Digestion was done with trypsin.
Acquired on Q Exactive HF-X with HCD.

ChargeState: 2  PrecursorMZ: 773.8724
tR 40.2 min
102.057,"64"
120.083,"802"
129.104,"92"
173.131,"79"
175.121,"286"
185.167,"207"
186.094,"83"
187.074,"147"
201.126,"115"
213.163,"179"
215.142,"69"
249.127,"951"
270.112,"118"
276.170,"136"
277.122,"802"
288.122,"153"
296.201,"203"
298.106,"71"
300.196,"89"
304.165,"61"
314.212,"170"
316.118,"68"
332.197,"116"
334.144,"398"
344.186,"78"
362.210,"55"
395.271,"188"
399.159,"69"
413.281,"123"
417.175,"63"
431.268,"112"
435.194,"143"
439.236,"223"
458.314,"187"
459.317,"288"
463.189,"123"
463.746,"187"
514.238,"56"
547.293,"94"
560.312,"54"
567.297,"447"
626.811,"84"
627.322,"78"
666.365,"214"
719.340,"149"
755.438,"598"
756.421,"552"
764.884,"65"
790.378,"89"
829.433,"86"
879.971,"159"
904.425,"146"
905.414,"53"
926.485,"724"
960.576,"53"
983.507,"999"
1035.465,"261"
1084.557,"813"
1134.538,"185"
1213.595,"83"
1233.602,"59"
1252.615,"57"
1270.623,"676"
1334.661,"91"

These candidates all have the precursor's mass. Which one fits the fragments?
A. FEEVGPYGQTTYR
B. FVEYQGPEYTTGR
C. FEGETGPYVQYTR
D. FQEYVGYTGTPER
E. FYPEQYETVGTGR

Candidate C: FEGETGPYVQYTR. Count the b and y ions that match: 4 for A, 1 for B, 15 for C, 2 for D and 1 for E.

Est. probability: 99%
Fragment annotation: [(983.507, "y8"), (249.127, "a2"), (1084.557, "y9"), (120.083, "imm(F)"), (277.122, "b2"), (926.485, "y7"), (1270.623, "y11"), (567.297, "y4"), (334.144, "b3"), (175.121, "y1"), (439.236, "y3"), (666.365, "y5"), (463.746, "y7^2"), (288.122, "internal GET"), (187.074, "internal EG"), (435.194, "a4"), (276.170, "y2"), (463.189, "b4"), (270.112, "internal GET-H2O"), (829.433, "y6"), (626.811, "y11-H2O^2"), (1213.595, "y10"), (298.106, "internal EGE-H2O"), (316.118, "internal EGE"), (102.057, "imm(E)"), (1252.615, "y11-H2O")]
Probable co-eluting peptide: VITVVMNAGDGQTNK (2+), giving b2 213.163, b3 314.212, y3 362.210, b4 413.281, y5 547.293, y7 719.340, y8 790.378, y9 904.425, y10 1035.465, y11 1134.538, y12 1233.602, y13 1334.661